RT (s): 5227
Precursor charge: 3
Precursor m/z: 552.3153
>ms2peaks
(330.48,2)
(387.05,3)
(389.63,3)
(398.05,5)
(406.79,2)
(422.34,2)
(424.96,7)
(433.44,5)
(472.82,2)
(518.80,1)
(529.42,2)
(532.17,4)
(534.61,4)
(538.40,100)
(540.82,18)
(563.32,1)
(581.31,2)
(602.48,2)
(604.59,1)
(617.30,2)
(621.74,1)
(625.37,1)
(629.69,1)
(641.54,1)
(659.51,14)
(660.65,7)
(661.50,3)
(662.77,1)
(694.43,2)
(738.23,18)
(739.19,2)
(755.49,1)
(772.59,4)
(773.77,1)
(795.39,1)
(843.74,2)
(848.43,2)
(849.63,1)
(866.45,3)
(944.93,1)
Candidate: [+43.0058]-HGC[+57.0215]TVLTALGTILKK
Probability correct: 90%
Modifications: carbamylation on the N-terminus and carbamidomethylation on C3; Molecular formula: C72H127N21O21S; Theoretical neutral mass: 1653.9236 Da; Error: +0.3 ppm; Intensity explained: 25%; Bond coverage: 6 of 14; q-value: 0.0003; Protein: Myoglobin (Mb, P04247); Location: 65-79; Stretches of unproven order: G2-V5, L6-T7, T11-K15
Peaks accounted for:
  387.05 y7++
  433.44 b8-H2O++
  529.42 y10++
  602.48 y5
  659.51 y6
  660.65 y6 isotope
  738.23 y14++
  772.59 y7
  773.77 y7 isotope
  843.74 y8

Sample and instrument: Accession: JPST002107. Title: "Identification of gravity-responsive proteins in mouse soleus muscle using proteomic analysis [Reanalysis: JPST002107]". The sample was taken from Mus musculus. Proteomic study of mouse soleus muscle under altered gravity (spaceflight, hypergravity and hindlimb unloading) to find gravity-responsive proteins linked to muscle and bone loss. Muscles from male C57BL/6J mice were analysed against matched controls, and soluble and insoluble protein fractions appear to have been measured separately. The proteins underwent trypsin digestion. Analysis was carried out on LTQ Orbitrap Elite. The fragment scans are low resolution (about ±0.5 m/z).